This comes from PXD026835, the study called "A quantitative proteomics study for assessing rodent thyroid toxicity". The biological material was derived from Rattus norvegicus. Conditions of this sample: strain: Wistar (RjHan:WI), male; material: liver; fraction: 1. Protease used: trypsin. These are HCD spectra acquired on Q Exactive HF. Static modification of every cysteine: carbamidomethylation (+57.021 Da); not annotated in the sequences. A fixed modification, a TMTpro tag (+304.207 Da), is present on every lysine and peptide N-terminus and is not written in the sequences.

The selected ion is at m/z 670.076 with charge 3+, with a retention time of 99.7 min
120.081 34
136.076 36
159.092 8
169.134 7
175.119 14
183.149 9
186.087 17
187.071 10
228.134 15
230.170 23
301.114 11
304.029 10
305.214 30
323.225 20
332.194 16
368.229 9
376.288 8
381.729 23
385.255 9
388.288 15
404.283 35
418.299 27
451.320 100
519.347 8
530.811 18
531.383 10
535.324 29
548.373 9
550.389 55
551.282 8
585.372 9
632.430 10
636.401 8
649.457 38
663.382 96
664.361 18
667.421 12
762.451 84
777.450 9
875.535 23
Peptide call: VMQVLNADAIVVK
Estimated probability: 99%
Alternatives: nothing close
Mods: only the fixed ones
Elemental formula: C78[13C]14H160N18[15N]4O24S
Calculated mass: 2007.2048 Da
Intensity explained: 60%
Backbone bonds with an ion: 8 of 12
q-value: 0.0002
Protein match: Staphylococcal nuclease domain-containing protein 1 (Snd1, Q66X93)
Protein positions: 346-358
Fragment ions:
186.087,internal NA
187.071,internal AD
228.134,internal QV
301.114,internal NAD
305.214,tag ion
376.288,a1
404.283,b1
451.320,y1
535.324,b2
550.389,y2
632.430,y3-NH3
649.457,y3
663.382,b3
762.451,b4
875.535,b5